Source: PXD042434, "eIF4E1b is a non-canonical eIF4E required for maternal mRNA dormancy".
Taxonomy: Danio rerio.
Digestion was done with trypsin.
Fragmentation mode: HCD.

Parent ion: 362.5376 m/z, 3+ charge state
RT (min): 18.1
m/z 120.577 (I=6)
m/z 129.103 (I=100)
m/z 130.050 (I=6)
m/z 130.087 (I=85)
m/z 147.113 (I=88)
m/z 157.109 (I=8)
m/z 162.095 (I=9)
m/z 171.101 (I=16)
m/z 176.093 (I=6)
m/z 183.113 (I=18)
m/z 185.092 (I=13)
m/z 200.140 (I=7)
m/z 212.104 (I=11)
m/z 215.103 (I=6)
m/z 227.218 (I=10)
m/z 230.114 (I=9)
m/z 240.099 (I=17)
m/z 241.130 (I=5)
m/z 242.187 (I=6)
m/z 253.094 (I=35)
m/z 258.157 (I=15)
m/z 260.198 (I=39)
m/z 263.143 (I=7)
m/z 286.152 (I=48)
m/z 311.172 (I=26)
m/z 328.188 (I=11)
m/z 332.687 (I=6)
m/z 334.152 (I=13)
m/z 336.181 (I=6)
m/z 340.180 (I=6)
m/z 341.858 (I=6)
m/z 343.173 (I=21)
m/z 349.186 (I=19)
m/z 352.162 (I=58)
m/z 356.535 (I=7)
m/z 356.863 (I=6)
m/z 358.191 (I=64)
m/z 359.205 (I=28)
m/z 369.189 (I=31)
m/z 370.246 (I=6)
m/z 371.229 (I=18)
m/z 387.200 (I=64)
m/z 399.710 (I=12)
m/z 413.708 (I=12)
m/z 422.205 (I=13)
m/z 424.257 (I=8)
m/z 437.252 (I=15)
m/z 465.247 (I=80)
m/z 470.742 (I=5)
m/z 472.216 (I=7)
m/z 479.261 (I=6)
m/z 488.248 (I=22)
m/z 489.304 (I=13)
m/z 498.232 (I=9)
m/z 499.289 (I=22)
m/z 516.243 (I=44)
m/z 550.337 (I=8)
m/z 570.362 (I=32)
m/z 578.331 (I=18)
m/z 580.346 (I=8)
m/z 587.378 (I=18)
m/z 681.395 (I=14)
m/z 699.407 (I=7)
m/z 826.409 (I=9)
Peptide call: unknown
Measured neutral mass: 1084.591 Da